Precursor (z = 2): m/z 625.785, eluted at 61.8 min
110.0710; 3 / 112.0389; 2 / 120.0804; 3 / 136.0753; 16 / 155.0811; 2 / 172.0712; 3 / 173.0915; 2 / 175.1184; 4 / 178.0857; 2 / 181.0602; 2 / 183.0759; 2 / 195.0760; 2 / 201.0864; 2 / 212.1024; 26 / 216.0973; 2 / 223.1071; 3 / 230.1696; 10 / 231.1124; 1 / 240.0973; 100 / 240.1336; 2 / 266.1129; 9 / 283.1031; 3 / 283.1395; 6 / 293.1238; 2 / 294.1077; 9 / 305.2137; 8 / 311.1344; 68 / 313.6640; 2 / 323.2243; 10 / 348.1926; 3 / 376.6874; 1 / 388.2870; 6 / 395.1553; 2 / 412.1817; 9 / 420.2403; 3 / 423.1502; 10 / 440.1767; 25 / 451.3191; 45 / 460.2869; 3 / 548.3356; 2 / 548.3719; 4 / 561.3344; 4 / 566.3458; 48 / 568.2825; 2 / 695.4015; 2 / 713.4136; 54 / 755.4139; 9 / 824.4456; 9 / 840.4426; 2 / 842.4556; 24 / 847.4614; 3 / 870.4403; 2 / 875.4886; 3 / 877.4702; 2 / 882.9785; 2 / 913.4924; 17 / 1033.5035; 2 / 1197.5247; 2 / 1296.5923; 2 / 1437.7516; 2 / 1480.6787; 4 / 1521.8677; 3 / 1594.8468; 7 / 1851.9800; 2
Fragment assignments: y_1 = 451.3191; y_2 = 566.3458; y_3 = 713.4136; y_4 = 842.4556; y_5 = 913.4924; y_2-H2O = 548.3356; y_3-H2O = 695.4015; y_4-H2O = 824.4456; b_2-H3PO4 = 240.0973; b_3-H3PO4 = 311.1344; b_4-H3PO4 = 440.1767; AE-CO internal = 173.0915; AE-H2O internal = 183.0759; AE internal = 201.0864; F immonium = 120.0804; tag ion = 305.2137
Putative IDs:
1. (+42.01)-S(+79.97)QAEFDK(+304.21)	99%
Modifications: acetylation on the N-terminus, phosphorylation on S1 and a TMTpro tag on K7; Theoretical neutral mass: 1249.5552 Da; Matched intensity: 66%; Protein match: Acyl-CoA-binding protein (Dbi, P31786); Location: 2-8; Organism: Mus musculus; Observed mass: 1249.555 Da

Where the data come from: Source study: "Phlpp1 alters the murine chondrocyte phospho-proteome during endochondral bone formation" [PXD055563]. Material from Mus musculus was analysed. Sample conditions: material: chondrocytes; extract: phosphopeptide enriched (Fe-NTA); fraction: 01. Digestion was done with trypsin. For these measurements the instrument was Orbitrap Fusion Lumos.